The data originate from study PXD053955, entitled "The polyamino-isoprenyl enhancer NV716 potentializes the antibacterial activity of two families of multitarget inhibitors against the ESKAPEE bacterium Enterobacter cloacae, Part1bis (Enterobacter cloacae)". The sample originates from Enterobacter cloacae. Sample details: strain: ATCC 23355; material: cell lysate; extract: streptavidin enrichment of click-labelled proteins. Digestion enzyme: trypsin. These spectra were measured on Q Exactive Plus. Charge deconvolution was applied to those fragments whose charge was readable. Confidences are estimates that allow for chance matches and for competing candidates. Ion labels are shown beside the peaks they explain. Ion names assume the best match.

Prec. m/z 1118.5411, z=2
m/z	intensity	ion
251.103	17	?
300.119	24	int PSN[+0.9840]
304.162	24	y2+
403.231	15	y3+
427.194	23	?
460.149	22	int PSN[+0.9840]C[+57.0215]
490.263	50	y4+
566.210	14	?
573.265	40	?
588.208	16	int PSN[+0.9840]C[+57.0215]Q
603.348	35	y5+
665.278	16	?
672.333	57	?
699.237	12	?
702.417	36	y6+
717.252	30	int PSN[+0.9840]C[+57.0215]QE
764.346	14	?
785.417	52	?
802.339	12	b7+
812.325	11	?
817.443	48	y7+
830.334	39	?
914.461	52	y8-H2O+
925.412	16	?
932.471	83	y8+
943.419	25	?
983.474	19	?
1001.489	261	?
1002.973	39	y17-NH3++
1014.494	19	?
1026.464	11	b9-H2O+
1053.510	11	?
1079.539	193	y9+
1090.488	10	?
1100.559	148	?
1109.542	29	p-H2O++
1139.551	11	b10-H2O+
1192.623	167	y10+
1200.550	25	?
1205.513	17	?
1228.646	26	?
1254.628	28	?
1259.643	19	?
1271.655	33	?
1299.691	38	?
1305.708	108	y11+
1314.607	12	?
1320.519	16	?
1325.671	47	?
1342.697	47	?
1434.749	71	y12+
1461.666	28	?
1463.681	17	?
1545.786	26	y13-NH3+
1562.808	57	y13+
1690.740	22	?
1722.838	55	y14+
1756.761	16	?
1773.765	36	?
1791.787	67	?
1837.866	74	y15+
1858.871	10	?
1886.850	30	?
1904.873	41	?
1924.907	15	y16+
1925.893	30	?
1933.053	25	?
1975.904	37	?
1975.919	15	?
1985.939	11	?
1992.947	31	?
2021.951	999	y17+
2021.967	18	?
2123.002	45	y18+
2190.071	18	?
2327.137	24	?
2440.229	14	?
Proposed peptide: LTPSN[+0.9840]C[+57.0215]QELLFDDVLSVER (confidence 0.99)
Mods: deamidation on N5 and carbamidomethylation on C6
Matched intensity: 59%
Bond coverage: 17 of 18
Residues whose order the peaks leave open: E18-R19